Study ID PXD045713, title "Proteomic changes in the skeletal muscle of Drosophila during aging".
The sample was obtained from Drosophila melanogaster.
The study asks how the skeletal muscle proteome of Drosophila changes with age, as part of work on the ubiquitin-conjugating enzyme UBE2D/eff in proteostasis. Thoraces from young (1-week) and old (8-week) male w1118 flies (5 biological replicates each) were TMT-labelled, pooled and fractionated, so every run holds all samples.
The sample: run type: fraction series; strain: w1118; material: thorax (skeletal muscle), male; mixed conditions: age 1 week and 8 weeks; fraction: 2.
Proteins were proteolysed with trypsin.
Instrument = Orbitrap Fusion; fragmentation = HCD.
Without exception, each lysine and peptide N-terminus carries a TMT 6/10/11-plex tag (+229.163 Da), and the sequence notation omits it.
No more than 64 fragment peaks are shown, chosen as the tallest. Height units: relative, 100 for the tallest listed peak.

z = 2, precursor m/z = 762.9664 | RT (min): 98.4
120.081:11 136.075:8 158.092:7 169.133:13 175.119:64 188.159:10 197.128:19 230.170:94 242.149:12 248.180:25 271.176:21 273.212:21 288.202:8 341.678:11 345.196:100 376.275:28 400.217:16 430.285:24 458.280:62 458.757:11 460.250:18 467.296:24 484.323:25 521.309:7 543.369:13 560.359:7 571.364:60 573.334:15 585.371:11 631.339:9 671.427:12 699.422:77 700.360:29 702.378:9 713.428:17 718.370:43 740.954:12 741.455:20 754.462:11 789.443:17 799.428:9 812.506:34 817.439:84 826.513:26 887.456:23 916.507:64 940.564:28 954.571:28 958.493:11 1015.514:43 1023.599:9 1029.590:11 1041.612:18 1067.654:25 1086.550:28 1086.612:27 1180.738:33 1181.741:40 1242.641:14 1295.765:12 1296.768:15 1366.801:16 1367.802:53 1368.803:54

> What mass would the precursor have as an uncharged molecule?
1523.918 Da, the result of (m/z minus 1.00728) times 2.

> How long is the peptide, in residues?
11 residues in total.

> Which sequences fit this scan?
{"DLLQLQTPVIR": 0.99}

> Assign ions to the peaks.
[(158.092, "y1-NH3"), (169.133, "internal-PV-CO"), (175.119, "y1"), (197.128, "internal-PV"), (230.170, "cleaved tag"), (242.149, "internal-LQ"), (271.176, "y2-NH3"), (288.202, "y2"), (345.196, "b1"), (430.285, "a2"), (458.280, "b2"), (467.296, "y4-NH3"), (484.323, "y4"), (543.369, "a3"), (571.364, "b3"), (585.371, "y5"), (671.427, "a4"), (699.422, "b4"), (713.428, "y6"), (754.462, "p-NH3++"), (812.506, "b5"), (826.513, "y7"), (940.564, "b6"), (954.571, "y8"), (1023.599, "b7-H2O"), (1041.612, "b7"), (1067.654, "y9"), (1180.738, "y10"), (1181.741, "y10 iso1")]